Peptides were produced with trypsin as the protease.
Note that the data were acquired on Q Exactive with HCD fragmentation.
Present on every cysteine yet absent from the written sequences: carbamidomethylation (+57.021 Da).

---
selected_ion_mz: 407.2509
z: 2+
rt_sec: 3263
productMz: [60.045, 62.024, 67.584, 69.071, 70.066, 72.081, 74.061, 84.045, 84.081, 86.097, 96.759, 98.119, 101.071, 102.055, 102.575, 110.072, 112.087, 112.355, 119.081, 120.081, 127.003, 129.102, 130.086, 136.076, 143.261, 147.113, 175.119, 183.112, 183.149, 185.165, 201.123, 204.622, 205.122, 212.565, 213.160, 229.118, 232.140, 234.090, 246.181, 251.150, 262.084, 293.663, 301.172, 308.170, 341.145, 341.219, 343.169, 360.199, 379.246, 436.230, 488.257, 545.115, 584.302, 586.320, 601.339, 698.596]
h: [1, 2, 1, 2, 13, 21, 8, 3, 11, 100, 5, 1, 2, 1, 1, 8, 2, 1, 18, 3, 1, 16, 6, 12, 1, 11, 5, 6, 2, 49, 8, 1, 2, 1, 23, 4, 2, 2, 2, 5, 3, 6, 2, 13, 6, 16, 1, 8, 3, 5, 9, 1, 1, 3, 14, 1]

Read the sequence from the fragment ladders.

Precursor: m/z 407.2509; charge: 2+; neutral mass: 812.487 Da.

Start at 19.018 (water plus a proton) and follow the y series from the C-terminus:
y1 175.119: +156.101 = R
y2 232.140: +57.021 = G
y3 360.199: +128.059 = Q
y4 488.257: +128.058 = Q
y5 601.339: +113.082 = L/I
Mass difference, last y ion to MH+: 212.16 = a gap that could be L/I + V

So far the sequence reads [212.16 Da]LQQGR, with masses in place of the unread parts. Each L may be isoleucine.

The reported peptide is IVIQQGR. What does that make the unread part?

The gap of 212.16 is IV, calculated 212.152.
Calculated mass 812.487 Da; observed 812.487 Da.

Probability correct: 0.98
Interpreted peaks:
immonium V	72.081
immonium Q-NH3	84.045
immonium L/I	86.097
immonium Q	101.071
immonium R-NH3	112.087
y1+	175.119
a2+	185.165
b2+	213.160
y2+	232.140
y5++	301.172
int(VIQ)	341.219
y3-NH3+	343.169
y3+	360.199
y4+	488.257
y5+	601.339